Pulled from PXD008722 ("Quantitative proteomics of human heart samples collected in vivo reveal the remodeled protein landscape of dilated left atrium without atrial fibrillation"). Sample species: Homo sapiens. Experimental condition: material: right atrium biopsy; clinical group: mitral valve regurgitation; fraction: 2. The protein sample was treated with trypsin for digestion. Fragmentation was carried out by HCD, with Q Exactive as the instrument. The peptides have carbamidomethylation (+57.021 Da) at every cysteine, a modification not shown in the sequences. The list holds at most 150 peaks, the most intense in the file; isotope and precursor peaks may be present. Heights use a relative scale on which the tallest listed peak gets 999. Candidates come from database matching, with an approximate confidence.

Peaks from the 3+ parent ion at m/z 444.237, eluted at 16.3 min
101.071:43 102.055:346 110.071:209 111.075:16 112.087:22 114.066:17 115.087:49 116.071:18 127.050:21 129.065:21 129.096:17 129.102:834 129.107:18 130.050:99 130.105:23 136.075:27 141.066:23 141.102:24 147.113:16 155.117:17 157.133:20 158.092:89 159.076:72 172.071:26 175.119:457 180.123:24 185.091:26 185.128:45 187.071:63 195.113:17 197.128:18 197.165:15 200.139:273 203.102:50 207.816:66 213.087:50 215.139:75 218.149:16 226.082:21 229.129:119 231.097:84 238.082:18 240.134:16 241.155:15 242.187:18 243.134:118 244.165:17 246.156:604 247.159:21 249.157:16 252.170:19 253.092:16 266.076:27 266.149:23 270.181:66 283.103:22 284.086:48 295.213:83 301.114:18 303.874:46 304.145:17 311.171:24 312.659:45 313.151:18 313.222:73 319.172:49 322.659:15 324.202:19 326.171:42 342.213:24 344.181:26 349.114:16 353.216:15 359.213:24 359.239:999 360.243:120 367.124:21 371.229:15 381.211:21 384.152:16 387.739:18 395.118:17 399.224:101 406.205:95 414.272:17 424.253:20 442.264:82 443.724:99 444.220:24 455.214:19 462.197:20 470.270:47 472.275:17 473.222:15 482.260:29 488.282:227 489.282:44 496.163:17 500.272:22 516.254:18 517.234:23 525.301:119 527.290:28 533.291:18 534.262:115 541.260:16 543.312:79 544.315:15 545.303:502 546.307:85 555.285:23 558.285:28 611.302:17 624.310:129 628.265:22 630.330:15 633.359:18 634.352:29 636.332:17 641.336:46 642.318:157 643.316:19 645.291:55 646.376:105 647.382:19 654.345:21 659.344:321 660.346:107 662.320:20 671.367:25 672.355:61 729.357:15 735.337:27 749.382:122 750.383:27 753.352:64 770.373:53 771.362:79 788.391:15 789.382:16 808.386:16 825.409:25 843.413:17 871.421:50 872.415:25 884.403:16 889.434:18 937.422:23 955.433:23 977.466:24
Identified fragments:
- 175.119: y1+
- 246.156: y2+
- 359.239: y3+
- 180.123: y3++
- 488.282: y4+
- 545.303: y5+
- 659.344: y6+
- 788.391: y7+
- 889.434: y8+
- 630.330: y11++
- 200.139: b2+
- 313.222: b3+
- 442.264: b4+
- 543.312: b5+
- 672.355: b6+
- 843.413: b8+
- 158.092: y1-NH3+
- 229.129: y2-NH3+
- 342.213: y3-NH3+
- 470.270: y4-H2O+
- 527.290: y5-H2O+
- 641.336: y6-H2O+
- 642.318: y6-NH3+
- 770.373: y7-H2O+
- 771.362: y7-NH3+
- 871.421: y8-H2O+
- 295.213: b3-H2O+
- 424.253: b4-H2O+
- 525.301: b5-H2O+
- 654.345: b6-H2O+
- 825.409: b8-H2O+
- 955.433: b9-NH3+
- 414.272: a4+
- 157.133: internal-LA-CO
- 159.076: internal-GE-CO
- 172.071: internal-NG
- 185.128: internal-LA
- 187.071: internal-GE
- 203.102: internal-Q(deam)T-CO
- 213.087: internal-Q(deam)T-H2O
- 215.139: internal-LQ(deam)-CO
- 231.097: internal-Q(deam)T
- 242.187: internal-KL
- 243.134: internal-LQ(deam)
- 283.103: internal-ENG-H2O
- 301.114: internal-ENG
- 326.171: internal-LQ(deam)T-H2O
- 344.181: internal-LQ(deam)T
- 371.229: internal-KLQ(deam)
- 472.275: internal-KLQ(deam)T
- 473.222: internal-LQ(deam)TE
- 102.055: E immonium
- 112.087: R-NH3 immonium
- 247.159: y2+ iso1
- 360.243: y3+ iso1
- 489.282: y4+ iso1
- 544.315: b5+ iso1
- 546.307: y5+ iso1
- 643.316: y6-NH3+ iso1
- 660.346: y6+ iso1
Match: AKLQ(deam)TENGELAR
Estimated probability: 98%
Other contenders: none in contention
Calculated monoisotopic mass: 1329.6888 Da
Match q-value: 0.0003
Taxon: Homo sapiens